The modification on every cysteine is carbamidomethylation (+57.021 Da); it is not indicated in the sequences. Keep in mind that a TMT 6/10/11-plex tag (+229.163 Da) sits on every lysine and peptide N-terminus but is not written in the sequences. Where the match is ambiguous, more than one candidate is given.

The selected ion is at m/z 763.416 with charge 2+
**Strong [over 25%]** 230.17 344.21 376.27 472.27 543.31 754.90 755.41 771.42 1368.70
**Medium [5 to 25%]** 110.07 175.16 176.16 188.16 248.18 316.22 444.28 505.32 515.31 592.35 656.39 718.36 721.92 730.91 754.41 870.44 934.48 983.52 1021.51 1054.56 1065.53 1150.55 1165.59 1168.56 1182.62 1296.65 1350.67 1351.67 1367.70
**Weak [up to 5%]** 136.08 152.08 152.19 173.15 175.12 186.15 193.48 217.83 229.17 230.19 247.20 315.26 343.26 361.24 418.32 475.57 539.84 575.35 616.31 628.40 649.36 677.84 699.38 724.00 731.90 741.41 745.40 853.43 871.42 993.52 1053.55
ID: NQALDYSEK - 0.99
Modifications: only the fixed ones
Theoretical neutral mass: 1524.8190 Da
Backbone bonds with an ion: 8 of 8
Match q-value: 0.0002
Protein match: FYVE and coiled-coil domain-containing protein 1 (FYCO1, A0A8V0Z2G0)
Residues: 1169-1177
Measured neutral mass: 1524.817 Da
Order not shown by the fragments: none
Peaks accounted for:
136.08,immonium Y
230.17,tag ion
316.22,a1
344.21,b1
376.27,y1
444.28,a2
472.27,b2
505.32,y2
515.31,a3
543.31,b3
592.35,y3
628.40,a4
656.39,b4
754.41,p-H2O(2+)
754.90,p-NH3(2+)
755.41,y4
771.42,b5
870.44,y5
934.48,b6
983.52,y6
993.52,a7
1021.51,b7
1054.56,y7
1150.55,b8
1165.59,y8-NH3
1182.62,y8

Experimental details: The sample was sourced from Gallus gallus. Sample details: strain: specific-pathogen-free chicken; material: bursa of Fabricius; fraction: 5. Proteins were cut into peptides with trypsin. Instrument = Q Exactive Plus; fragmentation = HCD.